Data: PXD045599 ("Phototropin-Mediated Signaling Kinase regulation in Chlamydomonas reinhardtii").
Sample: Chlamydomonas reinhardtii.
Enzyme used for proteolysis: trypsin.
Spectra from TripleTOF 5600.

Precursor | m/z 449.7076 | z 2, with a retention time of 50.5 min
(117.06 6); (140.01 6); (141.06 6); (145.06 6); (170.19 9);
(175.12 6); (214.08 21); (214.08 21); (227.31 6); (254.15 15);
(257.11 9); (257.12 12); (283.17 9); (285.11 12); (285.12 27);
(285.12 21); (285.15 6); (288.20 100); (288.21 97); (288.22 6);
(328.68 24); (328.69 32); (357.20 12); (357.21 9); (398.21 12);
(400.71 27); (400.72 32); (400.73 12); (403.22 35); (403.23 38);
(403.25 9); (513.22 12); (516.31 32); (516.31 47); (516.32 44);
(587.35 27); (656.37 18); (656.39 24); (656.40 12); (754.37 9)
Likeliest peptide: SGS[Phospho]ALDLR (prob. 98%)
Calculated mass: 897.3957 Da | Mass error: +5.5 ppm | Explained intensity: 43% | From protein: ATP-binding cassette half-transporter cadmium sensitive 1 (Cds1, Q6VTH1) | Position in protein: 901-908 | Protein's organism: Chlamydomonas reinhardtii | Precursor neutral mass: 897.401 Da
Labelled peaks: b_2 (145.06), y_1 (175.12), b_3-H3PO4 (214.08), b_4-H3PO4 (285.12), y_2 (288.21), y_6-H3PO4++ (328.69), y_7-H3PO4++ (357.20), b_5-H3PO4 (398.21), parent-H3PO4++ (400.72), y_3 (403.23), y_4 (516.31), y_5 (587.35), y_6-H3PO4 (656.37)